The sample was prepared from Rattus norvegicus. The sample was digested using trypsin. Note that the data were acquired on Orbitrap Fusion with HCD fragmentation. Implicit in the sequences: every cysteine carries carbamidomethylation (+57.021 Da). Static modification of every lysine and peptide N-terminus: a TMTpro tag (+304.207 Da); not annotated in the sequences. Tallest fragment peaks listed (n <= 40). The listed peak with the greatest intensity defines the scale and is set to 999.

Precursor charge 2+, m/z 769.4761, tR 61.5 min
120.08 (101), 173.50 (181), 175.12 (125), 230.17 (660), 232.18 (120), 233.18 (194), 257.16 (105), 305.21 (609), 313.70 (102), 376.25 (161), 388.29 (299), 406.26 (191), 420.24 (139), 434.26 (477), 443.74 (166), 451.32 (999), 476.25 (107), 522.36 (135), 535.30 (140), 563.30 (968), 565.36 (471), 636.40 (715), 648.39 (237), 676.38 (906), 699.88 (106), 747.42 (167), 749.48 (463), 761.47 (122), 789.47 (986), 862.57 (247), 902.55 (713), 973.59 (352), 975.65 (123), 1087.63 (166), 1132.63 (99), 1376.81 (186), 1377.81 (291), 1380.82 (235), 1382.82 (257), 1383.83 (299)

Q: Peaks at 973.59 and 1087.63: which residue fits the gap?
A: Observed difference: 114.04. Matching residue: asparagine (N). Residue mass: 114.04.

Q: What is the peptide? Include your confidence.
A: EEILLANK
Certainty: 99%

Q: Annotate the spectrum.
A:
- whole tag, 305.21
- a1, 406.26
- b1, 434.26
- y1, 451.32
- a2, 535.30
- b2, 563.30
- y2, 565.36
- y3, 636.40
- a3, 648.39
- b3, 676.38
- y4, 749.48
- a4, 761.47
- b4, 789.47
- y5, 862.57
- b5, 902.55
- b6, 973.59
- y6, 975.65
- b7, 1087.63

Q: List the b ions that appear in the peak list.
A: b1, b2, b3, b4, b5, b6 and b7.

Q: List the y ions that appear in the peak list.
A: y1, y2, y3, y4, y5 and y6.

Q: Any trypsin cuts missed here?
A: No site was missed.